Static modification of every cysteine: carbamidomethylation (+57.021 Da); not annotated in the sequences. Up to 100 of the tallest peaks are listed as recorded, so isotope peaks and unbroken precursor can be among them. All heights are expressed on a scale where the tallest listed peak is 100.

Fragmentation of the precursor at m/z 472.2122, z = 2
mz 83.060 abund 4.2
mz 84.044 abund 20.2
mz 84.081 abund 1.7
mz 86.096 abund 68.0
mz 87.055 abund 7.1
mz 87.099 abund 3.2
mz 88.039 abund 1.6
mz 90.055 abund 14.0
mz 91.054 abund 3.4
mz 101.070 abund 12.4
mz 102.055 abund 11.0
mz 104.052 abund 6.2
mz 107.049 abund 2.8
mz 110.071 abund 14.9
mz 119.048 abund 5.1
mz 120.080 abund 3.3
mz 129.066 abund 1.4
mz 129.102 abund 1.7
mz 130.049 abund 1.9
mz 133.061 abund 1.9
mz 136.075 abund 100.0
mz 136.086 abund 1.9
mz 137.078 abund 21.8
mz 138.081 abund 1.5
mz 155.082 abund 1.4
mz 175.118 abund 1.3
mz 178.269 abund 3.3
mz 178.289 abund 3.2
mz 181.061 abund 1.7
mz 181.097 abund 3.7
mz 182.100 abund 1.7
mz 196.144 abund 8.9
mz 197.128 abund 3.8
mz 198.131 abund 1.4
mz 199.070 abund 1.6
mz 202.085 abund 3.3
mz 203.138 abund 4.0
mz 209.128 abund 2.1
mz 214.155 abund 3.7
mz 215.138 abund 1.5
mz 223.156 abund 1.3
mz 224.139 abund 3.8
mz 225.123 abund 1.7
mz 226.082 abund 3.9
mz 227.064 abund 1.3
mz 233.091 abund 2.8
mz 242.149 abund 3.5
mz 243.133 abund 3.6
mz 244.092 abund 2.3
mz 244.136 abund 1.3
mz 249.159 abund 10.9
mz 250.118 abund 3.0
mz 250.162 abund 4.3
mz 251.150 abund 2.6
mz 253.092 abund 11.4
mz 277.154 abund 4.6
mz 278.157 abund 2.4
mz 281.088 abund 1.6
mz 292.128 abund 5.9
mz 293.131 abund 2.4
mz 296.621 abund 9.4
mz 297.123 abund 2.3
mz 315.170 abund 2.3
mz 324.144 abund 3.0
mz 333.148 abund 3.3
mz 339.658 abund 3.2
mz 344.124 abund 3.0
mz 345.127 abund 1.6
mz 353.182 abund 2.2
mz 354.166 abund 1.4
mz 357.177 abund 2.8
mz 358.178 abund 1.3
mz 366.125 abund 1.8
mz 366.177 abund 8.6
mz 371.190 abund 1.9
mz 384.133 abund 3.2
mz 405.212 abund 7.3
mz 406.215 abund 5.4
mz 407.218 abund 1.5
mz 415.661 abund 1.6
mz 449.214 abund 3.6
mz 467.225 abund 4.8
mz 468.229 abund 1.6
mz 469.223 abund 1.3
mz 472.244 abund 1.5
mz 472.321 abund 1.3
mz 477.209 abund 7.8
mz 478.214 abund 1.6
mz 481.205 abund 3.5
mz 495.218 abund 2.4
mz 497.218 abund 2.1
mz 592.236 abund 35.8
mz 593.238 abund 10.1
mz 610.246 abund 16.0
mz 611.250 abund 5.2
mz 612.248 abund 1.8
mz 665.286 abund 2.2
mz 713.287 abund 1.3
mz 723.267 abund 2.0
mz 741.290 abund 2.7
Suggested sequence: EDLHDMLA
Match probability: 0.90
Alternatives: none in contention
Modified residues: none
Error: -1.9 ppm
Intensity explained: 44%
Bonds covered: 4 of 7
Specificity: one end was not made by the enzyme
Order not fixed by the main ion series: E1-H4
Interpreted peaks: 86.096 imm L/I; 592.236 b5-H2O; 84.044 imm E-H2O; 610.246 b5; 110.071 imm H; 90.055 y1; 102.055 a1; 593.238 b5-H2O isotope; 296.621 b5-H2O 2+; 366.177 DLH internal; 477.209 b4-H2O; 104.052 imm M; 611.250 b5 isotope; 467.225 a4; 203.138 y2; 449.214 y4; 481.205 DLHD internal; 87.099 imm L/I isotope; 384.133 HDM internal; 741.290 b6; 495.218 b4; 297.123 b5-H2O 2+ isotope; 497.218 LHDM internal; 723.267 b6-H2O; 612.248 b5 2nd isotope; 88.039 imm D; 478.214 b4-H2O isotope; 468.229 a4 isotope; 713.287 a6; 227.064 b2-H2O

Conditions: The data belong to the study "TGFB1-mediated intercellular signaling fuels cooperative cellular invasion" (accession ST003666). Taxonomy: Homo sapiens. Experimental condition: material: conditioned medium; strain: follower subpopulation. Proteolysis: trypsin. Acquisition: HCD on Thermo Orbitrap Fusion Lumos Tribrid.